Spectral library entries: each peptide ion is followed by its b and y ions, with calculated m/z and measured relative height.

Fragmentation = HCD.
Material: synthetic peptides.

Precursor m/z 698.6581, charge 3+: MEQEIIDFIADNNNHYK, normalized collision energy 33
147.1128 <10%> [y1]
261.0904 <54%> [b2]
310.1761 <21%> [y2]
389.1489 <22%> [b3]
395.1855 <5%> [y6++]
447.2350 <18%> [y3]
452.6990 <5%> [y7++]
488.2176 <15%> [y8++]
518.1915 <25%> [b4]
544.7596 <13%> [y9++]
561.2780 <8%> [y4]
618.2938 <18%> [y10++]
631.2756 <15%> [b5]
675.3209 <10%> [y5]
675.8073 <24%> [y11++]
732.3493 <21%> [y12++]
744.3597 <5%> [b6]
788.8914 <9%> [y13++]
789.3638 <32%> [y6]
853.4127 <7%> [y14++]
859.3866 <11%> [b7]
904.3907 <41%> [y7]
917.4420 <4%> [y15++]
975.4279 <100%> [y8]
981.9633 <3%> [y16++]
1006.4550 <4%> [b8]
1088.5120 <27%> [y9]
1235.5803 <14%> [y10]
1350.6073 <23%> [y11]
1463.6914 <10%> [y12]
1576.7754 <2%> [y13]

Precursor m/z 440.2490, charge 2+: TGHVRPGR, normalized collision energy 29
159.0764 <9%> [b2]
175.1190 <100%> [y1]
296.1353 <87%> [b3]
329.1932 <99%> [y3]
361.2144 <87%> [y6++]
389.7252 <37%> [y7++]
395.2037 <36%> [b4]
485.2943 <13%> [y4]
551.3049 <38%> [b5]
584.3627 <29%> [y5]
705.3791 <40%> [b7]

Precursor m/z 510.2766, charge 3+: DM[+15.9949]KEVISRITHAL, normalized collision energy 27
132.1019 <72%> [y1]
203.1390 <47%> [y2]
263.0696 <19%> [b2]
340.1979 <8%> [y3]
399.2350 <5%> [y7++]
488.2500 <11%> [b8++]
505.3113 <19%> [y9++]
520.2072 <5%> [b4]
569.8326 <49%> [y10++]
595.3159 <16%> [b10++]
633.8801 <100%> [y11++]
663.8453 <69%> [b11++]
699.3639 <24%> [b12++]
707.3978 <7%> [y12++]
797.4628 <7%> [y7]

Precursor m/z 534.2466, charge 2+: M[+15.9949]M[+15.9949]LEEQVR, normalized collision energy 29
175.1190 <13%> [y1]
274.1874 <7%> [y2]
295.0781 <35%> [b2]
387.2112 <2%> [y6++]
402.2459 <13%> [y3]
408.1621 <10%> [b3]
460.7289 <12%> [y7++]
531.2885 <33%> [y4]
537.2047 <5%> [b4]
660.3311 <86%> [y5]
666.2473 <1%> [b5]
773.4152 <100%> [y6]
794.3059 <2%> [b6]
893.3743 <1%> [b7]
920.4506 <10%> [y7]

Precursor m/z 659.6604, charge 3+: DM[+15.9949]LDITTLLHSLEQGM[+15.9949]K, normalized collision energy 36
147.1128 <9%> [y1]
263.0696 <100%> [b2]
294.1482 <7%> [y2]
351.1697 <11%> [y3]
376.1537 <9%> [b3]
473.2266 <12%> [y8++]
479.2282 <9%> [y4]
491.1806 <14%> [b4]
529.7686 <5%> [y9++]
586.3106 <2%> [y10++]
608.2708 <6%> [y5]
636.8345 <3%> [y11++]
687.3583 <11%> [y12++]
721.3549 <7%> [y6]
743.9003 <6%> [y13++]
801.4138 <7%> [y14++]
808.3869 <25%> [y7]
857.9558 <2%> [y15++]
945.4459 <38%> [y8]
1058.5299 <17%> [y9]
1171.6140 <5%> [y10]
1272.6616 <2%> [y11]

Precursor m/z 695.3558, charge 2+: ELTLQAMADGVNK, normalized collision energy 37
147.1128 <21%> [y1]
243.1339 <62%> [b2]
261.1557 <100%> [y2]
344.1816 <36%> [b3]
360.2242 <13%> [y3]
417.2456 <89%> [y4]
457.2657 <3%> [b4]
532.2725 <45%> [y5]
603.3097 <56%> [y6]
734.3502 <45%> [y7]
805.3873 <67%> [y8]
933.4459 <24%> [y9]
1046.5299 <11%> [y10]
1129.5558 <3%> [b11]
1147.5776 <11%> [y11]

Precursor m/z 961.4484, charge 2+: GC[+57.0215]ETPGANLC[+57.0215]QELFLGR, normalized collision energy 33
175.1190 <8%> [y1]
218.0594 <58%> [b2]
232.1404 <37%> [y2]
345.2245 <28%> [y3]
347.1020 <27%> [b3]
448.1497 <17%> [b4]
492.2929 <34%> [y4]
545.2025 <1%> [b5]
605.3770 <22%> [y5]
673.2610 <5%> [b7]
734.4196 <15%> [y6]
737.8772 <100%> [y13++]
787.3040 <3%> [b8]
788.4011 <11%> [y14++]
862.4781 <22%> [y7]
900.3880 <1%> [b9]
1022.5088 <56%> [y8]
1135.5929 <28%> [y9]
1249.6357 <34%> [y10]
1320.6729 <11%> [y11]
1377.6943 <18%> [y12]
1474.7471 <91%> [y13]
1575.7948 <4%> [y14]

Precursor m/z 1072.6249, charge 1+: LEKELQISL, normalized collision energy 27
219.1339 <1%> [y2]
243.1339 <2%> [b2]
332.2180 <1%> [y3]
460.2766 <4%> [y4]
500.2715 <15%> [b4]
573.3607 <2%> [y5]
613.3555 <27%> [b5]
702.4033 <1%> [y6]
741.4141 <49%> [b6]
830.4982 <13%> [y7]
854.4982 <100%> [b7]
941.5302 <30%> [b8]
959.5408 <5%> [y8]

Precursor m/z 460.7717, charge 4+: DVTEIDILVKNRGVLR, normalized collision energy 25
175.1190 <1%> [y1]
215.1026 <10%> [b2]
316.1503 <1%> [b3]
352.2330 <1%> [y9+++]
357.7221 <1%> [y6++]
389.9277 <2%> [y10+++]
421.7696 <1%> [y7++]
428.2700 <2%> [y11+++]
444.2929 <1%> [y4]
465.9647 <10%> [y12+++]
471.3038 <4%> [y8++]
508.9789 <9%> [y13+++]
527.8458 <4%> [y9++]
542.6614 <100%> [y14+++]
584.3879 <4%> [y10++]
641.9013 <11%> [y11++]
698.4434 <18%> [y12++]
762.9647 <1%> [y13++]

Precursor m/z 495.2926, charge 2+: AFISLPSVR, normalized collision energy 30
175.1190 <4%> [y1]
219.1128 <39%> [b2]
229.6397 <2%> [y4++]
274.1874 <1%> [y2]
286.1818 <3%> [y5++]
332.1969 <5%> [b3]
361.2194 <1%> [y3]
386.2398 <1%> [y7++]
419.2289 <4%> [b4]
458.2722 <63%> [y4]
571.3562 <18%> [y5]
658.3882 <100%> [y6]
771.4723 <58%> [y7]
918.5407 <1%> [y8]

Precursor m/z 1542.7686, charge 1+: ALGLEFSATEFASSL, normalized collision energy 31
185.1284 <17%> [b2]
242.1499 <76%> [b3]
355.2340 <42%> [b4]
484.2766 <86%> [b5]
524.2715 <22%> [y5]
631.3450 <100%> [b6]
718.3770 <62%> [b7]
754.3618 <21%> [y7]
789.4141 <70%> [b8]
890.4618 <48%> [b9]
1019.5044 <57%> [b10]
1166.5729 <20%> [b11]
1237.6100 <21%> [b12]

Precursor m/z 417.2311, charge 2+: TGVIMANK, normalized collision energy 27
147.1128 <100%> [y1]
159.0764 <18%> [b2]
232.1203 <3%> [y4++]
258.1448 <16%> [b3]
261.1557 <8%> [y2]
332.1928 <13%> [y3]
463.2333 <26%> [y4]
576.3174 <42%> [y5]
675.3858 <15%> [y6]
732.4073 <16%> [y7]